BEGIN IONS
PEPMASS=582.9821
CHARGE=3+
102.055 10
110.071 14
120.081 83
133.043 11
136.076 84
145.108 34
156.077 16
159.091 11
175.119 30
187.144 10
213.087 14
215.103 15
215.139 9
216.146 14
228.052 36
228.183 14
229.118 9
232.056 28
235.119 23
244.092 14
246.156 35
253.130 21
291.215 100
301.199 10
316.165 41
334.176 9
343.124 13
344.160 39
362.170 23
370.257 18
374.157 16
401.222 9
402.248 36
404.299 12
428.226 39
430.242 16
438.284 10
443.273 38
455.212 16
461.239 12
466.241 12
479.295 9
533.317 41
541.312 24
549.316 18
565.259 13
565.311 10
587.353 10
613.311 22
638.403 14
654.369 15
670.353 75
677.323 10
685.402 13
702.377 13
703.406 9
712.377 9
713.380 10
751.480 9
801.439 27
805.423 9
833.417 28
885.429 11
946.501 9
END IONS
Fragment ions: 102.06 = imm. E, 110.07 = imm. H, 120.08 = imm. F, 136.08 = imm. Y, 145.11 = tag ion, 156.08 = y1, 216.15 = b1, 235.12 = y2-H2O, 253.13 = y2, 401.22 = y5++, 428.23 = b3, 455.21 = internal-PDLE, 541.31 = b4, 549.32 = internal-FEK[iTRAQ4plex], 654.37 = y4, 670.35 = b5, 801.44 = y5, 805.42 = a6, 833.42 = b6, 946.50 = b7
Best candidate: [iTRAQ4plex]-APDLEYLFEK[iTRAQ4plex]PH
Match confidence: 99%
Chemical formula: C77[13C]6H123N17[15N]2O22 | Intensity explained: 40% | Bonds covered: 9 of 11 | From protein: Succinate dehydrogenase assembly factor 2, mitochondrial (Sdhaf2, Q8C6I2) | Protein positions: 153-164 | Neutral mass: 1745.924 Da

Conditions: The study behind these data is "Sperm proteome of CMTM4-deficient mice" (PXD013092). The sample comes from Mus musculus. Recorded for this sample: material: sperm; itraq mix: Cmtm4 knockout and wild type. Digestion enzyme: trypsin. Run on Q Exactive.